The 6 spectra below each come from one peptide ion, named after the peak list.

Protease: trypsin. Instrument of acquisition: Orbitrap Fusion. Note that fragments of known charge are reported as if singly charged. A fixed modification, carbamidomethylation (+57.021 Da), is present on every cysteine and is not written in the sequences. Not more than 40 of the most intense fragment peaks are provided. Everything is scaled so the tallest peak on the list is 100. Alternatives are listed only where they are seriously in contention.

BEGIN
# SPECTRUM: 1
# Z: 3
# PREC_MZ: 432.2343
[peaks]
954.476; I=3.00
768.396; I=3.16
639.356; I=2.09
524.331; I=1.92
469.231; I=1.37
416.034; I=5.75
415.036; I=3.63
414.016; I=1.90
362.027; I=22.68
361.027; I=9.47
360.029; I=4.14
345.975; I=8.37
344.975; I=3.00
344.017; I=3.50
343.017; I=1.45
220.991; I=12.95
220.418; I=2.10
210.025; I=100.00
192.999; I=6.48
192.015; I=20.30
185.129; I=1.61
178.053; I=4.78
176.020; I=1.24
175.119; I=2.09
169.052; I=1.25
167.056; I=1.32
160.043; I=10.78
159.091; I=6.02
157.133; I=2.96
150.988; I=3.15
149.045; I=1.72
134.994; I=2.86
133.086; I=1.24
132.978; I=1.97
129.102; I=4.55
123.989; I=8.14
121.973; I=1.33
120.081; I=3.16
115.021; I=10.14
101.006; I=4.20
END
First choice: IAGVWEDHVLR [strong]
Mods: none
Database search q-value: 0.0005
Peak labels: 157.133 a2; 159.091 imm(W); 175.119 y1; 185.129 b2; 469.231 y7-NH3++; 524.331 y4; 639.356 y5; 768.396 y6; 954.476 y7

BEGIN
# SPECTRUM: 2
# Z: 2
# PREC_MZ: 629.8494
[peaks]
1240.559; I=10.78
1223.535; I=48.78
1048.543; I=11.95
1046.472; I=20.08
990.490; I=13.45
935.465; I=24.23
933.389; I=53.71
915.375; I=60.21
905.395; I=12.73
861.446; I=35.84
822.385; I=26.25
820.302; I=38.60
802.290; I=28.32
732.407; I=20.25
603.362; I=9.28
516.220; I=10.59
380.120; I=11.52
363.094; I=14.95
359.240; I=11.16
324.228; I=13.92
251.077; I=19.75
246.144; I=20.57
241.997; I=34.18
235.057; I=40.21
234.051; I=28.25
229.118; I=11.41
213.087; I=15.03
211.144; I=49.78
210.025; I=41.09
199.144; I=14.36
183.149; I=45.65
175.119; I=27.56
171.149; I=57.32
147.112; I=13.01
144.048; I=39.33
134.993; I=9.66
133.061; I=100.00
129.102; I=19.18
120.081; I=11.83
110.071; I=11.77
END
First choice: IPLIASDTDSVK [strong]
Mods: none
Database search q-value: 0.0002
Peak labels: 129.102 y1-H2O; 147.112 y1; 183.149 a2; 211.144 b2; 324.228 b3; 822.385 y8; 935.465 y9; 1048.543 y10

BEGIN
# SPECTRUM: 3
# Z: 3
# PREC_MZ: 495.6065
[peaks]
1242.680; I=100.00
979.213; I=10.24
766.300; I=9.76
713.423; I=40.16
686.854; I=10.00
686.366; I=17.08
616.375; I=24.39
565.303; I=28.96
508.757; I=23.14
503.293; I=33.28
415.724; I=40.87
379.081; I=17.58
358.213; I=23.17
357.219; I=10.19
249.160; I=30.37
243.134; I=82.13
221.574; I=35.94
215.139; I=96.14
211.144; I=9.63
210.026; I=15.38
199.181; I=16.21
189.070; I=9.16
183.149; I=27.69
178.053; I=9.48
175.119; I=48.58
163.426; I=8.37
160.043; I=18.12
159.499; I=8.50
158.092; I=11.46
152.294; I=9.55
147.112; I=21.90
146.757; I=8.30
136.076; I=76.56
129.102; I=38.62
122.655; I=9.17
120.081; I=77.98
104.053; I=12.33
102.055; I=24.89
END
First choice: LELLADDRELAAR [very strong]
Mods: none
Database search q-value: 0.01
Peak labels: 102.055 imm(E); 158.092 y1-NH3; 175.119 y1; 215.139 a2; 243.134 b2; 358.213 y6++; 415.724 y7++; 508.757 y9++; 565.303 y10++; 686.366 y12++; 1242.680 y11

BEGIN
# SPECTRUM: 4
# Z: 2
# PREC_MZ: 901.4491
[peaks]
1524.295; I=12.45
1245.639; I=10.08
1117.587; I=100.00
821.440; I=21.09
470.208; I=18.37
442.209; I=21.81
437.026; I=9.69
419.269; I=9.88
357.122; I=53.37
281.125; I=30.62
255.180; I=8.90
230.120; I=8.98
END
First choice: [-17.0265]-QNMISQPAQASEVIFR [strong]
Mods: cyclisation to pyroglutamate on the N-terminus
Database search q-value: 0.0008
Peak labels: 357.122 b3; 442.209 a4; 470.208 b4; 821.440 y7; 1117.587 y10; 1245.639 y11

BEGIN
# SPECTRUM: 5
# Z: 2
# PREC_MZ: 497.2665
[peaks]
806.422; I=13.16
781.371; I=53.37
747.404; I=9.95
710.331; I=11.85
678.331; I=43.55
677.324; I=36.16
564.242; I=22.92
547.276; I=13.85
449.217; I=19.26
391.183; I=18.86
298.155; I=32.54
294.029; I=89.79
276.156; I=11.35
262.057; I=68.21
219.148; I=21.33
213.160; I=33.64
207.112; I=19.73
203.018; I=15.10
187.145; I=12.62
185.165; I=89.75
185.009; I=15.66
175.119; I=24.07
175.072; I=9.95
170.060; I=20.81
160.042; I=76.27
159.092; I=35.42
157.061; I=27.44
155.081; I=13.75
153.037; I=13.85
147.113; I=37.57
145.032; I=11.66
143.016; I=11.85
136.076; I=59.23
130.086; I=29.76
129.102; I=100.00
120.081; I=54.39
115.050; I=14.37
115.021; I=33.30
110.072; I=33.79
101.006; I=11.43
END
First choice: LVAYGVDEK [very strong]
Mods: none
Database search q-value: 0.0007
Peak labels: 129.102 y1-H2O; 130.086 y1-NH3; 136.076 imm(Y); 147.113 y1; 185.165 a2; 213.160 b2; 276.156 y2; 391.183 y3; 547.276 y5; 710.331 y6; 781.371 y7

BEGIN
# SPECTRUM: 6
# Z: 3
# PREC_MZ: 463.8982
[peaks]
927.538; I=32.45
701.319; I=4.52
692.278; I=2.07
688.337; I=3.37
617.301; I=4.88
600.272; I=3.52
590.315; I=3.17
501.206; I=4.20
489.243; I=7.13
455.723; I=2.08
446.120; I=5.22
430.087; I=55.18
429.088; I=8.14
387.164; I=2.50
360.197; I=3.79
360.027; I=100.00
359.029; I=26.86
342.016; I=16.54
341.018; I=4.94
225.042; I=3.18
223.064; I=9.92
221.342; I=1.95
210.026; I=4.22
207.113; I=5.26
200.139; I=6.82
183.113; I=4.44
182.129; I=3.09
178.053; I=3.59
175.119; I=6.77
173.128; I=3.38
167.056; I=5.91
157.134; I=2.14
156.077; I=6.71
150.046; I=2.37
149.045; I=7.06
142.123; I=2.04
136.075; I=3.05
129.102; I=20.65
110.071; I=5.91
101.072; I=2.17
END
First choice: IAKEEMAQENAR [strong]
Mods: none
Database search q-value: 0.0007
Peak labels: 101.072 imm(Q); 157.134 a2; 175.119 y1; 360.197 y3; 489.243 y4; 600.272 y5-NH3; 617.301 y5; 688.337 y6